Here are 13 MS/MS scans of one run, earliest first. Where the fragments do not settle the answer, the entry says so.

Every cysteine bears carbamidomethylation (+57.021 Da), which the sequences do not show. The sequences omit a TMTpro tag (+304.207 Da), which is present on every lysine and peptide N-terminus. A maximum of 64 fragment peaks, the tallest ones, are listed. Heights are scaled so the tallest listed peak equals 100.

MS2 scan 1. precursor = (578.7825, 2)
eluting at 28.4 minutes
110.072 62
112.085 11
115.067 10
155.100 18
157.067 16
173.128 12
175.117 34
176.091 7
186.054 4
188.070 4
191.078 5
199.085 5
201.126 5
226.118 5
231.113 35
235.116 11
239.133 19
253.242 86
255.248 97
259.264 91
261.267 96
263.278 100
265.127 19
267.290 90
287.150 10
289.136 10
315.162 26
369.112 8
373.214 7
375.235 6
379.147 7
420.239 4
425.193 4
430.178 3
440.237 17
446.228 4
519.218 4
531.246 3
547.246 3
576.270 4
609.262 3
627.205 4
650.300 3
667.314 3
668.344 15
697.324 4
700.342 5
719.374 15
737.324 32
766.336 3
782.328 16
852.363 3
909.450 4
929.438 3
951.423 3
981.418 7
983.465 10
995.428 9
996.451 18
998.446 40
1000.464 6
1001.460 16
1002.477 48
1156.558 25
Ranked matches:
  DSCDTVR (90%)
Mods: only the fixed ones | Theoretical neutral mass: 1155.5515 Da | Share of listed intensity explained: 10% | Stretches of unproven order: T5-V6
Fragment matches: 175.117 y1; 737.324 y6; 1156.558 precursor; 782.328 b4; 375.235 y3; 420.239 b1; 667.314 b3; 650.300 y5

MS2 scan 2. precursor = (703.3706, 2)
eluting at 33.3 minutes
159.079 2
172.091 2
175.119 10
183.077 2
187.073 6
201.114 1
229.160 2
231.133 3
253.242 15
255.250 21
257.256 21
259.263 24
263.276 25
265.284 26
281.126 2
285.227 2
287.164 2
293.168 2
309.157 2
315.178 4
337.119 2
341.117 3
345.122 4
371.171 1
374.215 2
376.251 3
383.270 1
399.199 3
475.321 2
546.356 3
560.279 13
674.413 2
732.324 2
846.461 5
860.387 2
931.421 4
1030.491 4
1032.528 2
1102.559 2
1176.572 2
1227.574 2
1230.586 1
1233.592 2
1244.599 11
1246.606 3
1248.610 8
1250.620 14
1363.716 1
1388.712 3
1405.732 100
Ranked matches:
  AVAQGDGEAQR (90%)
Mods: only the fixed ones | Theoretical neutral mass: 1404.7282 Da | Share of listed intensity explained: 40% | Stretches of unproven order: G5-D6, G7-E8, A9-Q10
Fragment matches: 1405.732 precursor; 560.279 y5; 175.119 y1; 846.461 b6; 931.421 y9; 1030.491 y10; 376.251 b1; 546.356 b3; 475.321 b2; 1032.528 b8; 674.413 b4; 732.324 y7; 860.387 y8; 374.215 y3

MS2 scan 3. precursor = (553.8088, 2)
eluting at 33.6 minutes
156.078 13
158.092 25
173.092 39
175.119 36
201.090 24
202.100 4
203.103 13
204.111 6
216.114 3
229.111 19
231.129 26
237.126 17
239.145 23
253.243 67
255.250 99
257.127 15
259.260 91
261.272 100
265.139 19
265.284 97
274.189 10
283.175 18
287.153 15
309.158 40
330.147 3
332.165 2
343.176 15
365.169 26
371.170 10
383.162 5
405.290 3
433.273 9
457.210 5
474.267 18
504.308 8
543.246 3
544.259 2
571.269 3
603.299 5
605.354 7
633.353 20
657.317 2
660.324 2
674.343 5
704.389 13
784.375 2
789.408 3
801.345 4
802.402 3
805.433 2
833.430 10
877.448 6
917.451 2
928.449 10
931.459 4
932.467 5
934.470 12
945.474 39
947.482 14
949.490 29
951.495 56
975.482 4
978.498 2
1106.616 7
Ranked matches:
  QAEAEVR (90%)
Mods: only the fixed ones | Theoretical neutral mass: 1105.6052 Da | Share of listed intensity explained: 14% | Species: Cricetulus griseus | Stretches of unproven order: none
Fragment matches: 175.119 y1; 158.092 y1-NH3; 633.353 b3; 474.267 y4; 704.389 b4; 833.430 b5; 274.189 y2; 433.273 b1; 504.308 b2; 1106.616 precursor; 605.354 a3; 674.343 y6; 805.433 a5; 657.317 y6-NH3

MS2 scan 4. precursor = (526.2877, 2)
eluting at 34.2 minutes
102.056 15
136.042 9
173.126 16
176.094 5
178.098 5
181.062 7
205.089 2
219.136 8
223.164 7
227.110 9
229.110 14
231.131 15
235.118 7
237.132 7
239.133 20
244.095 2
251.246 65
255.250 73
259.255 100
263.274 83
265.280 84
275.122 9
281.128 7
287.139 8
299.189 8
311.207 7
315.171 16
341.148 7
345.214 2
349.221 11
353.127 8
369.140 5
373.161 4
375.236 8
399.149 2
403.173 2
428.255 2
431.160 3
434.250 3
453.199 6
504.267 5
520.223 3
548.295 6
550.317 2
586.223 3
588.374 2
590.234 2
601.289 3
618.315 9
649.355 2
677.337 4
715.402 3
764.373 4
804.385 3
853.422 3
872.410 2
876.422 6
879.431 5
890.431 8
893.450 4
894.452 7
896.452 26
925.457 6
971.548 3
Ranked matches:
  EGGESIR (85%)
Mods: only the fixed ones | Theoretical neutral mass: 1050.5630 Da | Share of listed intensity explained: 5% | Stretches of unproven order: I6-R7
Fragment matches: 618.315 y6; 375.236 y3; 548.295 b3; 504.267 y4; 677.337 b4; 764.373 b5; 434.250 b1; 601.289 y6-NH3

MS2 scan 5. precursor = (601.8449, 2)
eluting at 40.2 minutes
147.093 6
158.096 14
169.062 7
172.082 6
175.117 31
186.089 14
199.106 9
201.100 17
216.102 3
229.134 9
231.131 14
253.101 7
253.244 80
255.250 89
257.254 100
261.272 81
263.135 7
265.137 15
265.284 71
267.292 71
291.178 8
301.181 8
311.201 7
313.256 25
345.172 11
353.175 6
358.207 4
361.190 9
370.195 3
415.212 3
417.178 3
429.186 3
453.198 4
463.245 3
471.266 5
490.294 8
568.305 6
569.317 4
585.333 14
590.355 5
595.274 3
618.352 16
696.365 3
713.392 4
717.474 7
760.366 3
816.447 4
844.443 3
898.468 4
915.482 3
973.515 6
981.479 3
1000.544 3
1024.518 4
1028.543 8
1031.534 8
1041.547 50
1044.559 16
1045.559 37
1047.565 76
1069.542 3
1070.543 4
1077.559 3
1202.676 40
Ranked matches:
  GQQPEAIR (90%)
Mods: only the fixed ones | Theoretical neutral mass: 1201.6740 Da | Share of listed intensity explained: 13% | Stretches of unproven order: G1-Q2, P4-E5
Fragment matches: 1202.676 precursor; 175.117 y1; 618.352 b3; 585.333 y5; 490.294 b2; 568.305 y5-NH3; 590.355 a3; 898.468 b6-NH3; 816.447 a5; 713.392 y6; 696.365 y6-NH3; 844.443 b5; 915.482 b6

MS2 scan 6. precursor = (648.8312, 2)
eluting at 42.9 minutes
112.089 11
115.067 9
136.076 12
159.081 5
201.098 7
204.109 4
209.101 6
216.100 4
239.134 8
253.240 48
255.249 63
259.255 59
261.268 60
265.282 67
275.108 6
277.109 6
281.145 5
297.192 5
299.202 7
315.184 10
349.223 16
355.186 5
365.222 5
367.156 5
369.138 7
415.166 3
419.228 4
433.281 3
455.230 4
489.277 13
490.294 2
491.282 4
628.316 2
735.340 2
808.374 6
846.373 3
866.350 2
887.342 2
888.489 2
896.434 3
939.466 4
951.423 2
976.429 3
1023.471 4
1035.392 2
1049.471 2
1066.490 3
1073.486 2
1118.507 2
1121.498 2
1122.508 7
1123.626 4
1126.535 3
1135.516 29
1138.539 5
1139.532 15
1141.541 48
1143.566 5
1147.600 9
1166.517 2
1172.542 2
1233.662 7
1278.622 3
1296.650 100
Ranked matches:
  QEMDSQVR (90%)
Mods: only the fixed ones | Theoretical neutral mass: 1295.6464 Da | Share of listed intensity explained: 17% | Stretches of unproven order: M3-D4, S5-Q6, V7-R8
Fragment matches: 1296.650 precursor; 489.277 y4; 808.374 b4; 1023.471 b6; 846.373 y7-H2O; 433.281 b1; 735.340 y6

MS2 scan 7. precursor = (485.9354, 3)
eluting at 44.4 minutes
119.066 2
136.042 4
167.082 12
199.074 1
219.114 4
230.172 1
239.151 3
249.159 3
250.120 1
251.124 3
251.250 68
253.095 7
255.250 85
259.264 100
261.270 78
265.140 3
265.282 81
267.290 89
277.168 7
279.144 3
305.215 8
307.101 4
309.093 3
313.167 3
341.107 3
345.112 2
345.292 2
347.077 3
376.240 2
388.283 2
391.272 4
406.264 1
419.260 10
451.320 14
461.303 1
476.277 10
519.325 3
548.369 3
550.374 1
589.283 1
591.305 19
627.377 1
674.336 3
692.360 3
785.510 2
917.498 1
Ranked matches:
  NGDTESPK (90%)
Mods: only the fixed ones | Theoretical neutral mass: 1454.7862 Da | Share of listed intensity explained: 11% | Stretches of unproven order: E5-S6
Fragment matches: 591.305 b3; 451.320 y1; 419.260 b1; 476.277 b2; 305.215 tag ion; 692.360 b4; 548.369 y2; 674.336 b4-H2O

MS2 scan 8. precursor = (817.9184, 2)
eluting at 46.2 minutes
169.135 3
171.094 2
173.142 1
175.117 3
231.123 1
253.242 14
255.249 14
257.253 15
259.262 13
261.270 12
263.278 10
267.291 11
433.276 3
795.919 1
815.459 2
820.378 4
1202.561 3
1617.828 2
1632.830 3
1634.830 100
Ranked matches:
  QPVADTEASEQR (90%)
Mods: only the fixed ones | Theoretical neutral mass: 1633.8232 Da | Share of listed intensity explained: 53% | Stretches of unproven order: P2-D5, T6-Q11
Fragment matches: 1634.830 precursor; 820.378 y7; 1202.561 y11; 433.276 b1; 175.117 y1; 815.459 b5

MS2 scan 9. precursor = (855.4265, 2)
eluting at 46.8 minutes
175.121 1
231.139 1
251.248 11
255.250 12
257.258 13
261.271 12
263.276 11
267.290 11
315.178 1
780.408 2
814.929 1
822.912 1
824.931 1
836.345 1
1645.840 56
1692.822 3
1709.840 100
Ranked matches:
  ALQQEQEM[+15.9949]EQR (60%)
Fragment matches: 1709.840 precursor; 175.121 y1; 836.345 y6

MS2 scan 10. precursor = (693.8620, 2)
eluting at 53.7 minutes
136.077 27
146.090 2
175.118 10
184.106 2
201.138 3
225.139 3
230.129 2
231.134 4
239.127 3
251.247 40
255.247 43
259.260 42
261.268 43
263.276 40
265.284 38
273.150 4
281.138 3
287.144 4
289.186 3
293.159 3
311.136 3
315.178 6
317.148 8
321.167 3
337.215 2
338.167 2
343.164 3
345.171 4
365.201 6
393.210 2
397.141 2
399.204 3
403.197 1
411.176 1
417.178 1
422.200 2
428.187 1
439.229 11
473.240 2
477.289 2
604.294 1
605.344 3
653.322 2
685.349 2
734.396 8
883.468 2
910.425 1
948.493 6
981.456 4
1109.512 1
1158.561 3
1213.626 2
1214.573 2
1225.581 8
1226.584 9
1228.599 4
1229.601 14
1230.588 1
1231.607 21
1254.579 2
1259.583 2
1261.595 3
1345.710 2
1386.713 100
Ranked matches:
  TAQEVDTYR (90%)
Mods: only the fixed ones | Theoretical neutral mass: 1385.7111 Da | Share of listed intensity explained: 29% | Species: Cricetulus griseus | Stretches of unproven order: Q3-E4, V5-D6, T7-Y8
Fragment matches: 1386.713 precursor; 136.077 Y immonium; 439.229 y3; 175.118 y1; 734.396 b4; 948.493 b6; 981.456 y8; 685.349 precursor-NH3^2; 422.200 y3-NH3; 653.322 y5; 910.425 y7

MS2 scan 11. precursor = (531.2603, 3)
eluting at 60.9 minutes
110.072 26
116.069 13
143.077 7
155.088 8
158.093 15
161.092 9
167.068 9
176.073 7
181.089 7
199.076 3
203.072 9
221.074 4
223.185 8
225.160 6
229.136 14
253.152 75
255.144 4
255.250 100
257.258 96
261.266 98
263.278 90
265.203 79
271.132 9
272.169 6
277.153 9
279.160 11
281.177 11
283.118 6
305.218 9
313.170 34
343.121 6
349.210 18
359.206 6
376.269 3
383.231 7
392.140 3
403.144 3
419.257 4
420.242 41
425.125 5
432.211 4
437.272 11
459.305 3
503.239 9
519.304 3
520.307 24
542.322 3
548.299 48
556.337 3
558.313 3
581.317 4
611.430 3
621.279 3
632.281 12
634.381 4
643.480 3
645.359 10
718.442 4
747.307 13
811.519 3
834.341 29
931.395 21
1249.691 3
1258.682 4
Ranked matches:
  DQLPSDEACPR (99%)
Mods: only the fixed ones | Theoretical neutral mass: 1590.7633 Da | Share of listed intensity explained: 20% | Stretches of unproven order: A8-C9, P10-R11
Fragment matches: 548.299 b2; 420.242 b1; 834.341 y7; 520.307 a2; 931.395 y8; 158.093 y1-NH3; 747.307 y6; 632.281 y5; 503.239 y4; 272.169 y2; 255.144 y2-NH3; 403.144 int(SDEA)

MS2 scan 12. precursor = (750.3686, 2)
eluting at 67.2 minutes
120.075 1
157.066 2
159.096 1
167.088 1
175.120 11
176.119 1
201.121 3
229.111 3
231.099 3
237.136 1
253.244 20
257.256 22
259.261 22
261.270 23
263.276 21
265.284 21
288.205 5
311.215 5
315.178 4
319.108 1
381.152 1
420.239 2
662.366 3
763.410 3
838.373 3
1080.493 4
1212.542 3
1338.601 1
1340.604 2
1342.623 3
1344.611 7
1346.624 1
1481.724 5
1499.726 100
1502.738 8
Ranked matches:
  DLETSCSDIR (90%)
Mods: only the fixed ones | Theoretical neutral mass: 1498.7258 Da | Share of listed intensity explained: 42% | Stretches of unproven order: L2-E3, S5-D8
Fragment matches: 1499.726 precursor; 175.120 y1; 288.205 y2; 1080.493 y9; 838.373 y7; 763.410 b4; 662.366 b3; 1212.542 b8; 420.239 b1

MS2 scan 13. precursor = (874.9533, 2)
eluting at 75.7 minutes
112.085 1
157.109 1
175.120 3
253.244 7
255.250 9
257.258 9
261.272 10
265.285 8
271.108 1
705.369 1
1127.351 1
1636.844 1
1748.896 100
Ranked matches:
  EGVDVEQSVPETR (60%)
Fragment matches: 1748.896 precursor; 175.120 y1; 705.369 b4; 157.109 y1-H2O

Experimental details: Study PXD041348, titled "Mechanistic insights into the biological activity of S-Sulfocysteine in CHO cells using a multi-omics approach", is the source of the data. In terms of species, the sample is from Cricetulus griseus. Cell pellets lysed in RIPA, reduced/alkylated, on-bead trypsin digestion (KingFisher), TMTpro 16plex labeling, mixed, high-pH reversed-phase fractionation; nanoLC on Aurora C18 column with timsTOF Pro in DDA-PASEF positive mode. Conditions of this sample: run type: fraction series; strain: CHO-K1 GS; material: cells; extract: tryptic peptides, high pH reversed-phase fraction; fraction: fraction 1. Digested with trypsin. MS used: timsTOF Pro.